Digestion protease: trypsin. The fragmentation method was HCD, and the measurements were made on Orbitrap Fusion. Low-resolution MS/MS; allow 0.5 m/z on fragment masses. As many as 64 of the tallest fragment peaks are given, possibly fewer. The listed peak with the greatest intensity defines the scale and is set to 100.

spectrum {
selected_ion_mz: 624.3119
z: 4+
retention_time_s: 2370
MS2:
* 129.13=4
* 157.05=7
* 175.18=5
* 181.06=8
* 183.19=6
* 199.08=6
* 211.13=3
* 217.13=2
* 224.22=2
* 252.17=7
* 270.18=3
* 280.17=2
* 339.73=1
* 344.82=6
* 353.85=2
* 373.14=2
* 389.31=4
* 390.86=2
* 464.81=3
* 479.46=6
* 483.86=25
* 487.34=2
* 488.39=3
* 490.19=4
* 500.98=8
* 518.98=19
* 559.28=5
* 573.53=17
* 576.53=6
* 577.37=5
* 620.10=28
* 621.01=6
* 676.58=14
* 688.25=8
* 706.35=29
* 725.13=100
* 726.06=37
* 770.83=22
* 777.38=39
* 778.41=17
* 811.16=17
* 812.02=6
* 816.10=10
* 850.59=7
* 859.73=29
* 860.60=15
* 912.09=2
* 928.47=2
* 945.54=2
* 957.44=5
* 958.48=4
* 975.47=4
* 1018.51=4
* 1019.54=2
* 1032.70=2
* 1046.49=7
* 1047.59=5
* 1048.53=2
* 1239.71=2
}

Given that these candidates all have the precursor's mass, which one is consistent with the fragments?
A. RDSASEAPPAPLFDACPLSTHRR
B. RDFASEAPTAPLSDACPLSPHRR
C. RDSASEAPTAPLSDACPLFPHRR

RDFASEAPTAPLSDACPLSPHRR, listed as B. Counting the matched b and y ions gives 3 for A, 20 for B and 4 for C.

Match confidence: 99%
Fragment assignments:
129.13 → a1
175.18 → y1
389.31 → b7^2
488.39 → b9^2
490.19 → b4
518.98 → y9^2
559.28 → b5-H2O
573.53 → y16^3
576.53 → y10^2
676.58 → y12^2
688.25 → b6-H2O
706.35 → b6
725.13 → y13^2
777.38 → b7
778.41 → b7 13C
811.16 → y15^2
859.73 → y16^2
957.44 → b9-H2O
975.47 → b9
1046.49 → b10
1047.59 → b10 13C